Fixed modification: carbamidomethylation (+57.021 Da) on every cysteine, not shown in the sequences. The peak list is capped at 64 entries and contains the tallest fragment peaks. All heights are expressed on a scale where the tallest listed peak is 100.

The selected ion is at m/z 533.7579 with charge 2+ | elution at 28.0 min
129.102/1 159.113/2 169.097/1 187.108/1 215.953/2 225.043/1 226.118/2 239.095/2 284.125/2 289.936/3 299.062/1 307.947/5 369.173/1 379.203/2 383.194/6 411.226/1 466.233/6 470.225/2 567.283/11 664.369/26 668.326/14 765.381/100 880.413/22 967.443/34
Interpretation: VSDPTTSTMK
Posterior probability: 0.99
Modified residues: none
Chemical formula: C43H75N11O18S
Calculated monoisotopic mass: 1065.5012 Da
Mass error: +0.0 ppm
Matched intensity: 82%
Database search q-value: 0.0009
Measured neutral mass: 1065.501 Da
Fragment assignments:
129.102/1[y1-H2O] 159.113/2[a2] 169.097/1[b2-H2O] 187.108/1[b2] 215.953/2[?] 225.043/1[?] 226.118/2[?] 239.095/2[?] 284.125/2[b3-H2O] 289.936/3[?] 299.062/1[?] 307.947/5[?] 369.173/1[?] 379.203/2[y3] 383.194/6[y7++] 411.226/1[?] 466.233/6[y4] 470.225/2[?] 567.283/11[y5] 664.369/26[?] 668.326/14[y6] 765.381/100[y7] 880.413/22[y8] 967.443/34[y9]

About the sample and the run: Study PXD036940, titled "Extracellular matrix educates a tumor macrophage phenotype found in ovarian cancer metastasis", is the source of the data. The biological source of the sample is Homo sapiens. Conditions of this sample: clinical group: ovarian cancer metastasis; extract: ECM enrichment, urea solubilization, trypsin digest. Cleavage enzyme: trypsin. Measured on Q Exactive.